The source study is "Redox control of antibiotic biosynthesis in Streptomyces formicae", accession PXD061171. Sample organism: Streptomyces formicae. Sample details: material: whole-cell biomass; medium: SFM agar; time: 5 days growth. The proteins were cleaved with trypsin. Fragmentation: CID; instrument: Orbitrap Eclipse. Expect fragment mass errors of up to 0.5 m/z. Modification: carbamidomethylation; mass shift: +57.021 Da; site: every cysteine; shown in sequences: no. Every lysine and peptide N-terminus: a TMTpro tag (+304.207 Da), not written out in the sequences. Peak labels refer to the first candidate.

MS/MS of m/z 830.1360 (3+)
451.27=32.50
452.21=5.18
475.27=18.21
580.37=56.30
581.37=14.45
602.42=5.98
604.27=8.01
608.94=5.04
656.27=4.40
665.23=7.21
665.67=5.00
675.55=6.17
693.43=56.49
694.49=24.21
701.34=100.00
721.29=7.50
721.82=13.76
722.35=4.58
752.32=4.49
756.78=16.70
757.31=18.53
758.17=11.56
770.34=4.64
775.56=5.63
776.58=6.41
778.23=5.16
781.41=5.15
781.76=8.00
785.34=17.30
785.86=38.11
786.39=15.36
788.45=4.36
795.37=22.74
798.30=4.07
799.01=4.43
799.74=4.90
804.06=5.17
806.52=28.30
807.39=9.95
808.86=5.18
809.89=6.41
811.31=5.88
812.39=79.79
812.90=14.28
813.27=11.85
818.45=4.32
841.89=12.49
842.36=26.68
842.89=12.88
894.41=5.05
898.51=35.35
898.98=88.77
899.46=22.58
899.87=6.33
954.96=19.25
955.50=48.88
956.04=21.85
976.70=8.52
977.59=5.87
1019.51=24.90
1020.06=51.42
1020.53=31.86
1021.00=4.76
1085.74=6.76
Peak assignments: 451.27 -> y1 | 452.21 -> y1+i | 580.37 -> y2 | 581.37 -> y2+i | 693.43 -> y3 | 694.49 -> y3+i | 721.82 -> b10(2+) | 757.31 -> b11(2+) | 785.86 -> b12(2+) | 806.52 -> y4 | 807.39 -> y4+i | 842.36 -> b13(2+) | 894.41 -> b5 | 898.51 -> b14(2+) | 955.50 -> b15(2+) | 976.70 -> y6 | 977.59 -> y6+i | 1019.51 -> b16(2+)
Proposed peptide: HSYSN[Deamidated]TGYILAGLIIEK
Match confidence: high, 95%
PTMs: deamidation on N5 | Calculated monoisotopic mass: 2487.3870 Da | Bonds covered: 8 of 16 | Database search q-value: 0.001 | Organism: Streptomyces formicae | Observed mass: 2487.386 Da | Residues the ladder does not order: H1-N5, T6-L10